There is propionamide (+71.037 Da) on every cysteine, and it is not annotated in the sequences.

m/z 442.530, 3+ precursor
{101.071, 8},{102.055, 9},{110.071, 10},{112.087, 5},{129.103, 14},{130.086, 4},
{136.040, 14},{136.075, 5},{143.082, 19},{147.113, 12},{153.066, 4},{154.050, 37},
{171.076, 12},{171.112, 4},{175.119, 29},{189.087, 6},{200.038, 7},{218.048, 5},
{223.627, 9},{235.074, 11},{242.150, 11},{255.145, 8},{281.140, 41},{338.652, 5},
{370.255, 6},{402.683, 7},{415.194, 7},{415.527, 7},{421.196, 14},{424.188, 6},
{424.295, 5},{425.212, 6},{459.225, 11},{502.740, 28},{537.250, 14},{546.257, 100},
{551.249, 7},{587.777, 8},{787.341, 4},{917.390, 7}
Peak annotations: 175.119 -> y1+, 223.627 -> y3++, 281.140 -> y4++, 338.652 -> y5++, 402.683 -> y6++, 459.225 -> y7++, 502.740 -> y8++, 546.257 -> y9++, 235.074 -> b2+, 537.250 -> y9-H2O++, 171.076 -> b2-CH4SO+, 421.196 -> precursor-CH4SO+++, 242.150 -> internal LQ, 101.071 -> Imm-Q, 112.087 -> Imm-R-NH3
Candidates:
#1 SM[+15.9949]SSLQDDRDR - 99%
Mods: oxidation on M2
Elemental formula: C49H84N18O23S
Matched intensity: 58%
Stretches of unproven order: S1-M2, R9-D10

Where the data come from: In terms of species, the sample is from Bos taurus. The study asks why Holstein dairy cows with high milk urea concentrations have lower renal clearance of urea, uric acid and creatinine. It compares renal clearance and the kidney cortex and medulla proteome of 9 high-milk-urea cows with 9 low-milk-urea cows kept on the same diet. Conditions of this sample: strain: German Holstein; material: kidney cortex and medulla; medium: total mixed ration, 15% crude protein. The protease here was trypsin. Instrument: Q Exactive HF.